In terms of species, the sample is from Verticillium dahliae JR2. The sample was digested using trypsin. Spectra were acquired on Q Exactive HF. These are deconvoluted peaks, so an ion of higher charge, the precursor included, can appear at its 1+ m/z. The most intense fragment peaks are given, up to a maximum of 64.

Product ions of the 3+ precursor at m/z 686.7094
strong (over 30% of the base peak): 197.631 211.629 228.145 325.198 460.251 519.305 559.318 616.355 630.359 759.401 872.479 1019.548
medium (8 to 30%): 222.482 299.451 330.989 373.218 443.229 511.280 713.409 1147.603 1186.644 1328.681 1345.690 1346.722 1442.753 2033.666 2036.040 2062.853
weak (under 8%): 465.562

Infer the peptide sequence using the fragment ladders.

A neutral mass of 2057.106 Da follows from the precursor at m/z 686.7094 with charge 3+.

y ladder, read from the C-terminal end, beginning with water plus a proton (19.018):
y? 373.218: +354.200 = an unread stretch
y? 460.251: +87.033 = S
y? 559.318: +99.067 = V
y? 630.359: +71.041 = A
y? 759.401: +129.042 = E
y? 872.479: +113.078 = L/I
y? 1019.548: +147.069 = F
y? 1147.603: +128.055 = Q
y? 1345.690: +198.087 = tentatively P + T, order unknown
y? 1442.753: +97.063 = P
Spacing between the final y ion and MH+: 615.36 = an unread stretch

b fragments, read from the N-terminus, starting with one proton (1.007):
b2 228.145: +227.138 = tentatively A + R, or L/I + N, or Q + V, order unknown
b3 325.198: +97.053 = P
b5 519.305: +194.107 = a gap consistent with P + P
b6 616.355: +97.050 = P
b7 713.409: +97.054 = P
b? 1186.644: +473.235 = an unread stretch

From these steps alone: [gap 227.138]P[gap 194.107]PP[gap 198.087]QFLEAVS[gap 354.200]. Each L may be isoleucine.

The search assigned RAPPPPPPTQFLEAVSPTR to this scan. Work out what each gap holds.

227.138: RA, 227.138 by calculation
194.107: PP, 194.106 by calculation
198.087: PT, 198.100 by calculation
354.200: PTR, 354.202 by calculation
Its calculated mass is 2057.106 Da, and the precursor gives 2057.106.

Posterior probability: 99%
Peak annotations: b4^2 (211.629); b2 (228.145); b3 (325.198); y3 (373.218); y4-17 (443.229); y4 (460.251); b10-18^2 (511.280); b5 (519.305); y5 (559.318); b6 (616.355); y6 (630.359); b7 (713.409); y7 (759.401); y8 (872.479); y9 (1019.548); y10 (1147.603); b11 (1186.644); y12-17 (1328.681); y12 (1345.690); y13 (1442.753)